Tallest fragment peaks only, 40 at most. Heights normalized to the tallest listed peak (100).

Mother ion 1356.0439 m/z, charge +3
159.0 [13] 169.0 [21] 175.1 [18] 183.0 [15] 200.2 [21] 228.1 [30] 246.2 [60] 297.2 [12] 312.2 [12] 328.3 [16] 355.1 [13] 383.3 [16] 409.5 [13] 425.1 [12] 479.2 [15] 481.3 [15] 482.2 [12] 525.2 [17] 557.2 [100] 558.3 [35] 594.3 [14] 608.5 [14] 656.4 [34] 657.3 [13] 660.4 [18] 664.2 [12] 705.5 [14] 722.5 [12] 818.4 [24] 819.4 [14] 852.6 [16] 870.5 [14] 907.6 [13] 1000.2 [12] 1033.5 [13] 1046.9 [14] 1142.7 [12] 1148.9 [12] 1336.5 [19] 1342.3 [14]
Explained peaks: imm. W 159.0, y1 175.1, a2 200.2, b2 228.1, y2 246.2, b5-H2O 481.3, y5 557.2, y5 iso1 558.3, b6-H2O 594.3, y6 656.4, y6 iso1 657.3, b14 2+ 722.5, y8 870.5, y9 1033.5
Peptide: NIVATLGPAEPPPWQVLPAVDPIADQTELYDVVPVDAR
How sure: tentative
Neutral mass: 4065.110 Da

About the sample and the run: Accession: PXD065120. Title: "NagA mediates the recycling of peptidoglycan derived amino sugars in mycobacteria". The sample was prepared from Mycolicibacterium smegmatis. Conditions of this sample: material: whole cells; medium: Middlebrook 7H9; time: mid-exponential phase (OD600 0.8); genotype: nagA deletion mutant. Proteins were digested with trypsin. Acquired on Orbitrap Fusion. Low-resolution MS/MS; allow 0.5 m/z on fragment masses.